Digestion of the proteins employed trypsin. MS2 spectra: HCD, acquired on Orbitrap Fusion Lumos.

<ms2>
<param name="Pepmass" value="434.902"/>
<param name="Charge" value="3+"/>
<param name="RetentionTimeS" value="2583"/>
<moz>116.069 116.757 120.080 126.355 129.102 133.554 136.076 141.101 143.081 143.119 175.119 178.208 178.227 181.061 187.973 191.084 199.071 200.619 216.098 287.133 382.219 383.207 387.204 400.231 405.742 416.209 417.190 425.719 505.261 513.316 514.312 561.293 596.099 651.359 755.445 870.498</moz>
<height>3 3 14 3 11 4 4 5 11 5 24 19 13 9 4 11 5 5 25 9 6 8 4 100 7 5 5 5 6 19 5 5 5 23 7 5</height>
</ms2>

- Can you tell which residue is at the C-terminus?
  The residue is arginine (R).

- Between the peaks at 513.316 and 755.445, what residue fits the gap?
  A gap of 242.129 fits lysine (K) with a diglycine remnant of ubiquitin, residue mass 242.138.

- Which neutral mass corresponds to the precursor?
  1301.684 Da = 3 × (m/z − 1.00728).

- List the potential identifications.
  {"SQAFNK(gg)LPQR": 0.99}

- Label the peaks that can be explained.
  175.119 is y1, 400.231 is y3, 200.619 is y3++, 513.316 is y4, 755.445 is y5, 216.098 is b2, 287.133 is b3, 382.219 is y3-H2O, 383.207 is y3-NH3, 199.071 is b2-NH3, 120.080 is Imm-F

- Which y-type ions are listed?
  y1, y3, y4 and y5.

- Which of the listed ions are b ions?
  b2 and b3.

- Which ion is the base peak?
  m/z 400.231 represents y3, namely the last 3 residues (PQR), charge 1+.